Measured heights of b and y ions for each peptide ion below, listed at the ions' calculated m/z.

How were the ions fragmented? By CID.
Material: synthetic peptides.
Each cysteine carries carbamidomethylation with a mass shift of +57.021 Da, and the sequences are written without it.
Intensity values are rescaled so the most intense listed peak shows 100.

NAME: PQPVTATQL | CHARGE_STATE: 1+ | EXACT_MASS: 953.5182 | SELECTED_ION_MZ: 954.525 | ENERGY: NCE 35
| mass/charge | Relative intensity | assignment |
| :--- | :--- | :--- |
| 729.41 | 100 | y7 |
| 823.43 | 42 | b8 |
| 594.32 | 20 | b6 |
| 422.24 | 16 | b4 |
| 695.37 | 13 | b7 |
| 523.29 | 6 | b5 |
| 533.29 | 6 | y5 |
| 857.47 | 2 | y8 |
| 361.21 | 1 | y3 |

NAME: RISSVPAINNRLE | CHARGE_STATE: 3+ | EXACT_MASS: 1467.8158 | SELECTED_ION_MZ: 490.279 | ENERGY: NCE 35
| mass/charge | Relative intensity | assignment |
| :--- | :--- | :--- |
| 463.76 | 100 | y8++ |
| 543.32 | 96 | b5 |
| 645.33 | 81 | y5 |
| 531.29 | 73 | y4 |
| 661.39 | 72 | b12++ |
| 412.75 | 57 | b8++ |
| 604.85 | 53 | b11++ |
| 711.41 | 53 | b7 |
| 356.21 | 31 | b7++ |
| 379.71 | 30 | y6++ |
| 320.69 | 23 | b6++ |
| 323.17 | 15 | y5++ |
| 829.45 | 14 | y7 |
| 758.42 | 12 | y6 |
| 415.23 | 11 | y7++ |
| 417.25 | 11 | y3 |
| 444.26 | 9 | b4 |
| 824.50 | 9 | b8 |
| 656.86 | 8 | y12++ |
| 148.06 | 7 | y1 |
| 261.14 | 7 | y2 |
| 526.80 | 7 | b10++ |
| 266.15 | 5 | y4++ |
| 513.29 | 5 | y9++ |
| 357.22 | 4 | b3 |
| 556.81 | 4 | y10++ |
| 926.51 | 4 | y8 |
| 272.17 | 3 | b5++ |
| 600.32 | 3 | y11++ |
| 640.38 | 3 | b6 |

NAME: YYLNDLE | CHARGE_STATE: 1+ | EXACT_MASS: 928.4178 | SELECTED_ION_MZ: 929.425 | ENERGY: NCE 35
| mass/charge | Relative intensity | assignment |
| :--- | :--- | :--- |
| 782.37 | 100 | b6 |
| 669.29 | 72 | b5 |
| 603.30 | 36 | y5 |
| 554.26 | 15 | b4 |
| 440.22 | 13 | b3 |
| 490.21 | 13 | y4 |
| 327.13 | 10 | b2 |
| 766.36 | 6 | y6 |
| 376.17 | 2 | y3 |

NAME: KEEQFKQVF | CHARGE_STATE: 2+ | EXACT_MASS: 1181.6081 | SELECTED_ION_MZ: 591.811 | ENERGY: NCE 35
| mass/charge | Relative intensity | assignment |
| :--- | :--- | :--- |
| 509.27 | 100 | b8++ |
| 790.41 | 30 | b6 |
| 662.31 | 21 | b5 |
| 387.19 | 12 | b3 |
| 459.74 | 11 | b7++ |
| 918.47 | 11 | b7 |
| 1054.52 | 9 | y8 |
| 521.31 | 8 | y4 |
| 265.15 | 7 | y2 |
| 925.48 | 7 | y7 |
| 668.38 | 5 | y5 |
| 258.14 | 4 | b2 |
| 393.21 | 4 | y3 |
| 515.25 | 4 | b4 |
| 796.44 | 4 | y6 |
| 1017.54 | 3 | b8 |
| 395.71 | 2 | b6++ |
| 334.69 | 1 | y5++ |
| 463.24 | 1 | y7++ |

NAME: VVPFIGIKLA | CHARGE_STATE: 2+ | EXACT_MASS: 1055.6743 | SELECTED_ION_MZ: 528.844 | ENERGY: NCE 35
| mass/charge | Relative intensity | assignment |
| :--- | :--- | :--- |
| 429.78 | 100 | y8++ |
| 858.54 | 21 | y8 |
| 484.32 | 14 | b9++ |
| 854.55 | 7 | b8 |
| 199.14 | 5 | b2 |
| 501.34 | 5 | y5 |
| 726.45 | 5 | b7 |
| 427.78 | 4 | b8++ |
| 203.14 | 3 | y2 |
| 331.23 | 3 | y3 |
| 556.35 | 3 | b5 |
| 614.42 | 3 | y6 |
| 444.32 | 1 | y4 |
| 967.63 | 1 | b9 |

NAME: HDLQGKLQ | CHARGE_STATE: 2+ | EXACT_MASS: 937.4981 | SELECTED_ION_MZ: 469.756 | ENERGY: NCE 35
| mass/charge | Relative intensity | assignment |
| :--- | :--- | :--- |
| 388.26 | 100 | y3 |
| 396.72 | 88 | b7++ |
| 253.09 | 58 | b2 |
| 679.35 | 57 | b6 |
| 686.42 | 44 | y6 |
| 494.24 | 28 | b4 |
| 801.45 | 25 | y7 |
| 260.16 | 18 | y2 |
| 445.28 | 18 | y4 |
| 551.26 | 18 | b5 |
| 366.18 | 11 | b3 |
| 792.44 | 11 | b7 |
| 573.34 | 9 | y5 |
| 340.18 | 7 | b6++ |
| 147.08 | 5 | y1 |
| 276.13 | 1 | b5++ |

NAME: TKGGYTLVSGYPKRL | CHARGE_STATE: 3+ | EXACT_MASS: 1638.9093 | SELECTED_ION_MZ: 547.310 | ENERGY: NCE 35
| mass/charge | Relative intensity | assignment |
| :--- | :--- | :--- |
| 705.89 | 100 | y13++ |
| 513.35 | 28 | y4 |
| 820.47 | 13 | y7 |
| 230.15 | 7 | b2 |
| 410.73 | 6 | b8++ |
| 648.87 | 6 | y11++ |
| 733.44 | 6 | y6 |
| 567.34 | 5 | y10++ |
| 677.38 | 5 | y12++ |
| 721.39 | 4 | b7 |
| 919.54 | 4 | y8 |
| 460.27 | 2 | y8++ |
| 676.41 | 2 | y5 |
| 257.18 | 1 | y4++ |
| 507.26 | 1 | b5 |
| 516.81 | 1 | y9++ |
| 769.94 | 1 | y14++ |

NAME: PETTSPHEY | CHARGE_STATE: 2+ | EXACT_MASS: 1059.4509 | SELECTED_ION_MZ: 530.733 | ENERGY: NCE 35
| mass/charge | Relative intensity | assignment |
| :--- | :--- | :--- |
| 440.20 | 100 | b8++ |
| 834.36 | 98 | y7 |
| 227.10 | 37 | b2 |
| 545.24 | 30 | y4 |
| 375.67 | 22 | b7++ |
| 750.34 | 22 | b7 |
| 733.32 | 21 | y6 |
| 328.15 | 14 | b3 |
| 632.27 | 14 | y5 |
| 448.18 | 13 | y3 |
| 963.41 | 13 | y8 |
| 516.23 | 10 | b5 |
| 367.16 | 7 | y6++ |
| 429.20 | 6 | b4 |
| 311.12 | 5 | y2 |
| 182.08 | 4 | y1 |
| 417.69 | 4 | y7++ |
| 613.28 | 3 | b6 |
| 879.38 | 2 | b8 |

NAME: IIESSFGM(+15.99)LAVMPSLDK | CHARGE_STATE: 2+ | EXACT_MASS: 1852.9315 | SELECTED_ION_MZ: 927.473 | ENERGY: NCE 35
| mass/charge | Relative intensity | assignment |
| :--- | :--- | :--- |
| 690.35 | 100 | y6 |
| 559.31 | 94 | y5 |
| 1295.64 | 55 | b12 |
| 1164.60 | 51 | b11 |
| 860.45 | 22 | y8 |
| 789.42 | 21 | y7 |
| 560.79 | 20 | y10++ |
| 1177.60 | 18 | y11 |
| 814.39 | 14 | y15++ |
| 1065.53 | 12 | b10 |
| 973.54 | 9 | y9 |
| 1324.66 | 9 | y12 |
| 994.49 | 8 | b9 |
| 881.41 | 7 | b8 |
| 870.93 | 6 | y16++ |
| 1120.57 | 5 | y10 |
| 1498.73 | 5 | y14 |
| 1411.70 | 4 | y13 |
| 375.22 | 2 | y3 |
| 443.25 | 2 | b4 |
| 462.26 | 2 | y4 |
| 677.35 | 2 | b6 |
| 706.35 | 2 | y13++ |
| 749.87 | 2 | y14++ |
| 1479.72 | 2 | b14 |
| 1592.81 | 2 | b15 |
| 1627.77 | 2 | y15 |
| 356.22 | 1 | b3 |

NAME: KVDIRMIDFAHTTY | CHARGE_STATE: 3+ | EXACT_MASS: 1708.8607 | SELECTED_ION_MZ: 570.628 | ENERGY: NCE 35
| mass/charge | Relative intensity | assignment |
| :--- | :--- | :--- |
| 764.90 | 100 | b13++ |
| 559.80 | 80 | b9++ |
| 684.34 | 72 | y11++ |
| 791.39 | 66 | y13++ |
| 741.86 | 44 | y12++ |
| 549.75 | 37 | y9++ |
| 714.38 | 35 | b12++ |
| 663.85 | 23 | b11++ |
| 343.20 | 21 | b3 |
| 486.27 | 21 | b8++ |
| 182.08 | 16 | y1 |
| 283.13 | 13 | y2 |
| 739.34 | 11 | y6 |
| 743.42 | 11 | b6 |
| 521.24 | 9 | y4 |
| 228.17 | 7 | b2 |
| 428.76 | 5 | b7++ |
| 456.28 | 5 | b4 |
| 484.23 | 5 | y8++ |
| 595.32 | 5 | b10++ |
| 228.64 | 4 | b4++ |
| 384.18 | 4 | y3 |
| 627.80 | 4 | y10++ |
| 854.37 | 3 | y7 |
| 592.27 | 2 | y5 |
| 971.53 | 2 | b8 |
| 1189.64 | 2 | b10 |
| 261.12 | 1 | y4++ |
| 296.64 | 1 | y5++ |
| 306.70 | 1 | b5++ |
| 856.51 | 1 | b7 |

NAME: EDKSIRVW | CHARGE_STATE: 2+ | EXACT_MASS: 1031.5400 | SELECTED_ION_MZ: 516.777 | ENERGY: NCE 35
| mass/charge | Relative intensity | assignment |
| :--- | :--- | :--- |
| 660.38 | 100 | y5 |
| 394.74 | 77 | y6++ |
| 452.26 | 52 | y7++ |
| 205.10 | 46 | y1 |
| 460.27 | 44 | y3 |
| 573.29 | 43 | b5 |
| 414.73 | 27 | b7++ |
| 828.46 | 24 | b7 |
| 304.17 | 12 | y2 |
| 788.48 | 7 | y6 |
| 373.17 | 6 | b3 |
| 729.39 | 5 | b6 |
| 365.20 | 4 | b6++ |
| 245.08 | 3 | b2 |
| 903.50 | 3 | y7 |

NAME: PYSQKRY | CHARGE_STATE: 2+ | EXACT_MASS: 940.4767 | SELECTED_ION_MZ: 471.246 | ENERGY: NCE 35
| mass/charge | Relative intensity | assignment |
| :--- | :--- | :--- |
| 681.37 | 100 | y5 |
| 422.72 | 36 | y6++ |
| 380.71 | 27 | b6++ |
| 261.12 | 21 | b2 |
| 844.43 | 17 | y6 |
| 466.28 | 12 | y3 |
| 594.34 | 11 | y4 |
| 338.18 | 9 | y2 |
| 341.19 | 8 | y5++ |
| 348.16 | 5 | b3 |
| 604.31 | 3 | b5 |

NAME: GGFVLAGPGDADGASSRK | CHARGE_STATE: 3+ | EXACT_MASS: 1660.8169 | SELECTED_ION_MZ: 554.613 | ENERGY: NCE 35
| mass/charge | Relative intensity | assignment |
| :--- | :--- | :--- |
| 594.78 | 100 | y13++ |
| 545.31 | 52 | b6 |
| 651.33 | 51 | y14++ |
| 474.27 | 24 | b5 |
| 530.75 | 23 | y11++ |
| 361.19 | 11 | b4 |
| 605.34 | 11 | y6 |
| 700.86 | 11 | y15++ |
| 262.12 | 6 | b3 |
| 477.28 | 6 | y4 |
| 602.33 | 6 | b7 |
| 720.36 | 5 | y7 |
| 791.40 | 4 | y8 |
| 548.32 | 3 | y5 |
| 559.27 | 3 | y12++ |
| 963.45 | 2 | y10 |
| 396.20 | 1 | y8++ |
| 453.72 | 1 | y9++ |

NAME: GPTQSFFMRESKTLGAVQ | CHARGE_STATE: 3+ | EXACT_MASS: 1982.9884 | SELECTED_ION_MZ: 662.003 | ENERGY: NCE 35
| mass/charge | Relative intensity | assignment |
| :--- | :--- | :--- |
| 919.47 | 100 | b17++ |
| 869.93 | 18 | b16++ |
| 800.91 | 16 | y14++ |
| 864.94 | 9 | y15++ |
| 634.79 | 8 | b11++ |
| 915.46 | 8 | y16++ |
| 757.40 | 6 | y13++ |
| 610.33 | 5 | y11++ |
| 834.41 | 5 | b15++ |
| 805.90 | 4 | b14++ |
| 618.29 | 3 | b6 |
| 683.86 | 3 | y12++ |
| 246.14 | 2 | y2 |
| 544.81 | 2 | y10++ |
| 591.27 | 2 | b10++ |
| 749.36 | 2 | b13++ |
| 765.36 | 2 | b7 |
| 803.46 | 2 | y8 |
| 384.19 | 1 | b4 |
| 471.22 | 1 | b5 |
| 526.75 | 1 | b9++ |
| 716.43 | 1 | y7 |
| 896.40 | 1 | b8 |